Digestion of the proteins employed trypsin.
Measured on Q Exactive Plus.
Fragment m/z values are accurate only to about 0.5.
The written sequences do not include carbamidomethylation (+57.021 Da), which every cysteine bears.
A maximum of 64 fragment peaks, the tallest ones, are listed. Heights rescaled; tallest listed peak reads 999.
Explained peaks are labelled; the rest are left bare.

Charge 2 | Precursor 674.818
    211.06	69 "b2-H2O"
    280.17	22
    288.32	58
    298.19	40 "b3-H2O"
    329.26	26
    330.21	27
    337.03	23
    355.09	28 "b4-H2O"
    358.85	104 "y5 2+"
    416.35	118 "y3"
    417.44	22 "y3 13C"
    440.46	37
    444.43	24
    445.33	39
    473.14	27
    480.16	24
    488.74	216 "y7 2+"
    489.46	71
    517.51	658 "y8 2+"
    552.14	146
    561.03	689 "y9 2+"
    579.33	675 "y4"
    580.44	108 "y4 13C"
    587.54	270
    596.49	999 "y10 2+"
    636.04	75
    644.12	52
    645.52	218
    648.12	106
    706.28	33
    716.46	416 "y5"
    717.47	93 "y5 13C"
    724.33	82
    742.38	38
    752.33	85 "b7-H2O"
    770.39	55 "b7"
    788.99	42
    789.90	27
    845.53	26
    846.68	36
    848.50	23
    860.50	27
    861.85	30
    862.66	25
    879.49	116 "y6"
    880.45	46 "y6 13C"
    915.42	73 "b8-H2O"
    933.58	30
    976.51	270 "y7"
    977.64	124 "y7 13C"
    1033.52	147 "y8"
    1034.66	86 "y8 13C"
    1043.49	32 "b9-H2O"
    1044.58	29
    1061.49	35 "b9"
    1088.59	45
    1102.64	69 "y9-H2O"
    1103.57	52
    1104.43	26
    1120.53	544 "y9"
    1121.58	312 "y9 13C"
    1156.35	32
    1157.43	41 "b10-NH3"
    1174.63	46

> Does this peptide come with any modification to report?
Yes: acetylation on the N-terminus.

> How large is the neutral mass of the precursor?
That works out to 1347.621 Da: (m/z − 1.00728) × 2.

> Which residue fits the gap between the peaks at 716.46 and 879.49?
For a gap of 163.03, the match is tyrosine (Y), with residue mass 163.06.

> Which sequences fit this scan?
[+42.0106]-DASGPYHYQLR, 90%

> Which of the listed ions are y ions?
y3, y4, y5, y6, y7, y8, y9 and y10.

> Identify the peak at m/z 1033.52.
At m/z 1033.52 the ion is y8, which denotes the last 8 residues (GPYHYQLR), charge 1+.

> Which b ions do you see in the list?
b7 and b9.